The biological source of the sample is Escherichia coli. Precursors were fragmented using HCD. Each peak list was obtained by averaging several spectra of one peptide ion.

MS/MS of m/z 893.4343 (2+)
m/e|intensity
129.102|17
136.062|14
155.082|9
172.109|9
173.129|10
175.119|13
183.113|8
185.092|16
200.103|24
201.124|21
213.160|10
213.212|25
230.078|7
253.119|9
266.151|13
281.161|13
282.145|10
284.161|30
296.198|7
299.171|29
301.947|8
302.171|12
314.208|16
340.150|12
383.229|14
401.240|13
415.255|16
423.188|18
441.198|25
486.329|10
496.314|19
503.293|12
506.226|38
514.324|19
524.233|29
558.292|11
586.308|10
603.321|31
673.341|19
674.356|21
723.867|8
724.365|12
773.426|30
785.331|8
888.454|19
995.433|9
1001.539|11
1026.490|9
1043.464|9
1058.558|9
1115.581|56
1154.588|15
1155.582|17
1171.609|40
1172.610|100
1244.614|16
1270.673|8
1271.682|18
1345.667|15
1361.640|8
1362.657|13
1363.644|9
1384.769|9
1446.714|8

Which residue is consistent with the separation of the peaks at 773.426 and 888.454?
The gap comes to 115.028. The residue that fits is aspartate (D), residue mass 115.027.

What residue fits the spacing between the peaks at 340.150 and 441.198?
The difference is 101.048, which corresponds to threonine (T), residue mass 101.048.

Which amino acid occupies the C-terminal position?
Lysine, i.e. K.

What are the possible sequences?
Q(-17.03)EVTTEGGLDVAGQRDK 99%

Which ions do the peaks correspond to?
- y5, 603.321
- y6, 674.356
- y7, 773.426
- y8, 888.454
- y9, 1001.539
- y10, 1058.558
- y11, 1115.581
- y11^2, 558.292
- y12, 1244.614
- y13, 1345.667
- y13^2, 673.341
- y14, 1446.714
- y14^2, 723.867
- b3, 340.150
- b4, 441.198
- b8, 785.331
- y1-H2O, 129.102
- b4-H2O, 423.188
- b5-H2O, 524.233
- b10-H2O, 995.433
- VTT-H2O internal, 284.161
- VTT internal, 302.171
- y14^2+i, 724.365